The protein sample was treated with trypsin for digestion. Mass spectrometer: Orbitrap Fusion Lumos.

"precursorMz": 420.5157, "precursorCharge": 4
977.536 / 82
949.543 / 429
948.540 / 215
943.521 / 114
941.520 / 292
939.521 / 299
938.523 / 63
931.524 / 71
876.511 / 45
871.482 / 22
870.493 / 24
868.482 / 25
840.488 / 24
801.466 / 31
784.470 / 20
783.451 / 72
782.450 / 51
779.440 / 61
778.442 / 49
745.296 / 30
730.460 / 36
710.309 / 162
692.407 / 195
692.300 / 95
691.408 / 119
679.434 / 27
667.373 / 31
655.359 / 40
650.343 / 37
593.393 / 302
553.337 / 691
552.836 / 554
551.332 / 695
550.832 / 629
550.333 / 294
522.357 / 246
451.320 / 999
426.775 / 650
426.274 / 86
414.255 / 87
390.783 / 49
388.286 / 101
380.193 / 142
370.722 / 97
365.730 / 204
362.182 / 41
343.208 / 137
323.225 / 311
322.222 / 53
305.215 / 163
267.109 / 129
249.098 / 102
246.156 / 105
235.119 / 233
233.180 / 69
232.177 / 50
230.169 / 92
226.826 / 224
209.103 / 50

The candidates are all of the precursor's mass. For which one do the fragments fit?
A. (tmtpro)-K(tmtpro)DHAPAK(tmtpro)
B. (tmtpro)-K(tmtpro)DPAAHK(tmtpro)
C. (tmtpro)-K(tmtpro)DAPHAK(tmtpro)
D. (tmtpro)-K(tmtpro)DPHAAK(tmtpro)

The answer is D, (tmtpro)-K(tmtpro)DPHAAK(tmtpro).

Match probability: 99%
Peak assignments:
| m/z | ion |
|---|---|
| 305.22 | intact tag |
| 365.73 | y4++ |
| 414.26 | y5++ |
| 426.78 | b2++ |
| 451.32 | y1 |
| 522.36 | y2 |
| 593.39 | y3 |
| 730.46 | y4 |